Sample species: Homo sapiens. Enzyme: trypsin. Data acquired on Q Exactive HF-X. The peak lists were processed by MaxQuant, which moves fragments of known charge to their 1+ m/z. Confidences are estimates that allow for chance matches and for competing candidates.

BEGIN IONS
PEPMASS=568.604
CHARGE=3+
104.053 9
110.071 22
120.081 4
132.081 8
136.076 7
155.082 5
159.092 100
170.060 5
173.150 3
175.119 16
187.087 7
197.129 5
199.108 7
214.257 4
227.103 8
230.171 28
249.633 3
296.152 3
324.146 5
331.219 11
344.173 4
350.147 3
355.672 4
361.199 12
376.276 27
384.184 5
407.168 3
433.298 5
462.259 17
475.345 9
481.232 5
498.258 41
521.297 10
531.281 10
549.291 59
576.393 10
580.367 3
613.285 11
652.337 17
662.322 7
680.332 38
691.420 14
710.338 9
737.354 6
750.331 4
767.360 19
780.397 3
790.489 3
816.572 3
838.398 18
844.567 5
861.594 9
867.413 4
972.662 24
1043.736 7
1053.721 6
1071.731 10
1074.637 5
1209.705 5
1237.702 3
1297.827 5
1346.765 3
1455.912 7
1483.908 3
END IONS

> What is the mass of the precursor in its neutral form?
1702.790 Da, obtained as 3 × (m/z − 1.00728).

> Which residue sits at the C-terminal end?
Arginine (R).

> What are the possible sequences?
(tmt)-TMSMWAGPDHWR
ID confidence: 99%

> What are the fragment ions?
159.09 [W immonium]; 549.29 [b3]; 498.26 [y3]; 680.33 [b4]; 230.17 [cleaved tag]; 110.07 [H immonium]; 767.36 [y6]; 838.40 [y7]; 462.26 [b2]; 652.34 [a4]; 175.12 [y1]; 361.20 [y2]; 331.22 [b1]; 613.29 [y4]; 521.30 [a3]; 531.28 [b3-18]; 104.05 [M immonium]; 710.34 [y5]; 662.32 [b4-18]; 481.23 [y3-17]; 384.18 [y6^2]; 324.15 [internal HW]; 155.08 [internal GP]; 355.67 [y5^2]; 344.17 [y2-17]; 750.33 [y6-17]; 249.63 [y3^2]; 407.17 [internal GPDH]; 296.15 [internal HW-28]; 350.15 [internal PDH]

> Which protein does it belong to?
Condensin complex subunit 2 (NCAPH, Q15003), residues 435 to 446.

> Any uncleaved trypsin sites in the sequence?
No.

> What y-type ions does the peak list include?
y1, y2, y3, y4, y5, y6 and y7.